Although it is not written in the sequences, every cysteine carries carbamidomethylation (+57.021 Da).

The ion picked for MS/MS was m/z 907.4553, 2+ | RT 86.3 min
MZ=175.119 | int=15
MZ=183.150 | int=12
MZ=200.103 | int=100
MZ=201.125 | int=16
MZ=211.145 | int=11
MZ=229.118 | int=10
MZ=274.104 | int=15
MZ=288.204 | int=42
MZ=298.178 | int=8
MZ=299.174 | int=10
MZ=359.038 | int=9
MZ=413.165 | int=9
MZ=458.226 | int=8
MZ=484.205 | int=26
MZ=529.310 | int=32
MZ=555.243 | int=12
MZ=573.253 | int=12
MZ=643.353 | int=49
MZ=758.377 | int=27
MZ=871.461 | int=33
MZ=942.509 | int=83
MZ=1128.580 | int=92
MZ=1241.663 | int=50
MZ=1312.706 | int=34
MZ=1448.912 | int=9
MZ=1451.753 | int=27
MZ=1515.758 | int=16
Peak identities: 175.119 y1 +R, 529.310 y5, 643.353 y6 +N, 758.377 y7 +D, 871.461 y8 +L, 942.509 y9 +A, 1128.580 y10 +W, 1241.663 y11 +L, 1312.706 y12 +A, 229.118 b2 +EV, 573.253 b6, 413.165 b4-H2O, 484.205 b5-H2O, 555.243 b6-H2O, 201.125 a2, 274.104 internal SDA
Suggested sequence: EVSDAALWALDNPGISR (99%)
Mods: none
Elemental formula: C79H124N22O27
Calculated monoisotopic mass: 1812.9006 Da
Error: -2.5 ppm
Bonds covered: 10 of 16
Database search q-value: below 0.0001
Measured neutral mass: 1812.896 Da

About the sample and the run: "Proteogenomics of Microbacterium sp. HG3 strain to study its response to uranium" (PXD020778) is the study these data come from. Origin (species): Microbacterium sp. Sample details: strain: HG3. Enzyme used for proteolysis: trypsin. Instrument for these spectra: Q Exactive HF.